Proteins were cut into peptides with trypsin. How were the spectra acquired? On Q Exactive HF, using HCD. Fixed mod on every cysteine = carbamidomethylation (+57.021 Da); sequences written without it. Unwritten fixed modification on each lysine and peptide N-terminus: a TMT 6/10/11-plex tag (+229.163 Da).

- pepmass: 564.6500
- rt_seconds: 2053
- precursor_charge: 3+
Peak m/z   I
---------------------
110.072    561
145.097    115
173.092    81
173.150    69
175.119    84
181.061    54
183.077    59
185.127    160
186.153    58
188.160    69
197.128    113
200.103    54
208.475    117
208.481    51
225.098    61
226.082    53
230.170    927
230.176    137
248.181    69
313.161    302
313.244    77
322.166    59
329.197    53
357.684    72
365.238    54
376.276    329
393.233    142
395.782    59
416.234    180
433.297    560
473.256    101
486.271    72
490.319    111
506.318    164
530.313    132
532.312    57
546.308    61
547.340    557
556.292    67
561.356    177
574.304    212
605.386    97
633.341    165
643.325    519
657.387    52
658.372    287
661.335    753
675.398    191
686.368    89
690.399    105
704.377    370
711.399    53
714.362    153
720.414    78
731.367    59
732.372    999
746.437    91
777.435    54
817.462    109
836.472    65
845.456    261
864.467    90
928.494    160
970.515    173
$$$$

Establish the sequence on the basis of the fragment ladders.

Precursor m/z = 564.6500, charge = 3+, neutral mass = 1690.928 Da.

y series, reading in from the C-terminus, initial value water plus a proton (19.018):
y1 376.276: +357.258 = K(+229.16)
y2 433.297: +57.021 = G
y3 547.340: +114.043 = N
y4 675.398: +128.058 = Q
y5 746.437: +71.039 = A
From the last y ion to the whole peptide (MH+): 945.50 = unidentified residues

b ladder from the N-terminus, baseline proton = 1.007:
b? 416.234: +415.227 = a gap that may be W, or A + D, or E + G, after taking off the terminal +229.16 (this step gives no order)
b? 473.256: +57.022 = G
b? 574.304: +101.048 = T
b? 661.335: +87.031 = S
b? 732.372: +71.037 = A
b? 845.456: +113.084 = L/I

Across the two ladders, b 845.456 to the complement of y 746.437: 101.05 = T

Sequence with mass gaps: <415.227>GTSALTAQNGK. I and L are not distinguished.

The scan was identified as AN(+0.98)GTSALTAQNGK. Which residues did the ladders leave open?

415.227: (+229.16)-AN(+0.98), 415.227 by calculation
Calculated mass 1690.926 Da; observed 1690.928 Da.

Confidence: confident, 98%
Ion assignments: [(145.097, "internal-TA-28"), (173.092, "internal-TA"), (185.127, "internal-AL"), (200.103, "internal-AQ"), (230.170, "cleaved tag"), (376.276, "y1"), (416.234, "b2"), (433.297, "y2"), (473.256, "b3"), (530.313, "y3-17"), (546.308, "a4"), (547.340, "y3"), (556.292, "b4-18"), (574.304, "b4"), (633.341, "a5"), (643.325, "b5-18"), (657.387, "y4-18"), (658.372, "y4-17"), (661.335, "b5"), (675.398, "y4"), (704.377, "a6"), (714.362, "b6-18"), (732.372, "b6"), (746.437, "y5"), (817.462, "a7"), (845.456, "b7"), (928.494, "b8-18")]